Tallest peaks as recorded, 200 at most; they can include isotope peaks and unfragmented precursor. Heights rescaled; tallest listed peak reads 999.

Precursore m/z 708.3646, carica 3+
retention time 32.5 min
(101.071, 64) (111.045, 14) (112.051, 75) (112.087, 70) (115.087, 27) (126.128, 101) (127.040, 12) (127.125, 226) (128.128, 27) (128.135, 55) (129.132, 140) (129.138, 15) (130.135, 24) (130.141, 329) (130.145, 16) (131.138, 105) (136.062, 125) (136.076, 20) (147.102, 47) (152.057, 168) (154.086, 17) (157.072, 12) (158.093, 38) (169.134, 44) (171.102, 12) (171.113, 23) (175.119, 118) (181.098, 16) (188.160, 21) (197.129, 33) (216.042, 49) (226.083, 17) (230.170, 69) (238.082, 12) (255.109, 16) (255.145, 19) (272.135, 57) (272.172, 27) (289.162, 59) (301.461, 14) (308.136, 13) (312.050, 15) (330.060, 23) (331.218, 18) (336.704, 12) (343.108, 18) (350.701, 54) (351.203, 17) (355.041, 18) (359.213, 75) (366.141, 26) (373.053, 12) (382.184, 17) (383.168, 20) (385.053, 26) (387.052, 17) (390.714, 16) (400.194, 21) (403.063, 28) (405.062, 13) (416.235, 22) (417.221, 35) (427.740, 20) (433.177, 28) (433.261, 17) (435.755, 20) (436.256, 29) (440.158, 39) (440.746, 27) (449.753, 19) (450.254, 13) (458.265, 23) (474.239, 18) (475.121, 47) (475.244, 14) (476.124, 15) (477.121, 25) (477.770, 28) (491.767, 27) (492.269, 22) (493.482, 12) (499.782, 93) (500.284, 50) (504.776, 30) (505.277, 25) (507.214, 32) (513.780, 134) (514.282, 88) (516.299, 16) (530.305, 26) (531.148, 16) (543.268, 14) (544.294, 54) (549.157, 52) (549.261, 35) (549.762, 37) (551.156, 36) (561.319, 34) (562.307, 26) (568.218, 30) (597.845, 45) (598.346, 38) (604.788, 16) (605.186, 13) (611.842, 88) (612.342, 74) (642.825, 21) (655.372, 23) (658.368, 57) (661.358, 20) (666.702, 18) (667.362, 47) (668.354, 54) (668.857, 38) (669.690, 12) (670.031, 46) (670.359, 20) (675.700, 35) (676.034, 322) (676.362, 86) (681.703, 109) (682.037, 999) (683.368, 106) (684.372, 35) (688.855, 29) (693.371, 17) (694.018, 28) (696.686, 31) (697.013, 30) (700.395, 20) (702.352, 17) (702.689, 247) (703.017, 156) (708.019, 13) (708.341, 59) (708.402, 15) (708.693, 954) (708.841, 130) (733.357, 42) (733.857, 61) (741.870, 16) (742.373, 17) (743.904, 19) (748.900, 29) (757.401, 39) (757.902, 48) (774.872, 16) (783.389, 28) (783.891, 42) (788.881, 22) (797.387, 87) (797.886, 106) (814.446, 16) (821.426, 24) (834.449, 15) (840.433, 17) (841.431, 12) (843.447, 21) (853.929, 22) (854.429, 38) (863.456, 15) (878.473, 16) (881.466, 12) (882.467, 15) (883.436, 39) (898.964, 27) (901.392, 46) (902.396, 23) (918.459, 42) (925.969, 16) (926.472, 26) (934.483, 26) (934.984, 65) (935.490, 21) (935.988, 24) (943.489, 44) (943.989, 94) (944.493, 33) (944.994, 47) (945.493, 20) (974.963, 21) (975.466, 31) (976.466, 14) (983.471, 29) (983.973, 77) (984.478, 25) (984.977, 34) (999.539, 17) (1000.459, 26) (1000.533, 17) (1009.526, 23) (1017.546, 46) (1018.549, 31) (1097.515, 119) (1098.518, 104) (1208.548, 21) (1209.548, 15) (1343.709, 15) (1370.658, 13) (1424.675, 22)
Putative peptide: [+229.1629]-EGQRPTQPVY[+79.9663]QIQNR 90%
Modified residues: a TMT 6/10/11-plex tag on the N-terminus and phosphorylation on Y10 | Chemical formula: C85[13C]4H145N27[15N]O30P | Monoisotopic mass: 2122.0524 Da | Error: +9.2 ppm | Cleavages seen: 13 of 14 | From protein: Nonsense-mediated mRNA decay factor SMG9 (SMG9, Q9H0W8) | Location: 138-152 | Organism: Homo sapiens
Peak assignments: Q immonium = 101.07; R-NH3 immonium = 112.09; reporter ion = 126.13; reporter ion = 127.13; reporter ion = 128.13; reporter ion = 128.14; reporter ion = 129.13; reporter ion = 129.14; reporter ion = 130.14; reporter ion = 130.14; reporter ion = 130.15; reporter ion = 131.14; Y immonium = 136.08; y1-NH3 = 158.09; y1 = 175.12; Y(ph) immonium = 216.04; tag ion = 230.17; y2-NH3 = 272.14; y2 = 289.16; a1 = 331.22; b4²⁺ = 350.70; b4²⁺ M+1 = 351.20; b1 = 359.21; b5-NH3²⁺ = 390.71; y3-NH3 = 400.19; b2 = 416.24; y3 = 417.22; internal-PVY[+79.9663] = 440.16; b6-H2O²⁺ = 440.75; b6²⁺ = 449.75; b6²⁺ M+1 = 450.25; b7-H2O²⁺ = 504.78; b7-H2O²⁺ M+1 = 505.28; b7²⁺ = 513.78; b7²⁺ M+1 = 514.28; a3 = 516.30; y4 = 530.31; b3 = 544.29; y8²⁺ = 549.26; y8²⁺ M+1 = 549.76; b8²⁺ = 562.31; internal-QPVY[+79.9663] = 568.22; b9²⁺ = 611.84; b9²⁺ M+1 = 612.34; y5 = 658.37; prec-H3PO4³⁺ = 675.70; b4-NH3 = 683.37; b4-NH3 M+1 = 684.37; b4 = 700.40; prec-H2O³⁺ = 702.35; prec-NH3³⁺ = 702.69; prec-NH3³⁺ M+1 = 703.02; b10²⁺ = 733.36; b10²⁺ M+1 = 733.86; b11²⁺ = 797.39; b11²⁺ M+1 = 797.89; b12²⁺ = 853.93; y13²⁺ = 854.43; b6-NH3 = 881.47; y6 = 901.39; y6 M+1 = 902.40; y7 = 1000.46; b7-NH3 = 1009.53; y8 = 1097.52; y8 M+1 = 1098.52; y9-NH3 = 1208.55; y9-NH3 M+1 = 1209.55

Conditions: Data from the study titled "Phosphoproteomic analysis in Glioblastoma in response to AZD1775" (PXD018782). The sample is from Homo sapiens. The sample: strain: patient-derived xenograft line GBM22; material: glioblastoma xenograft tumour tissue; health: glioblastoma; method: TMT6plex labelling. Protein digestion was performed with trypsin. Spectra were acquired by HCD fragmentation.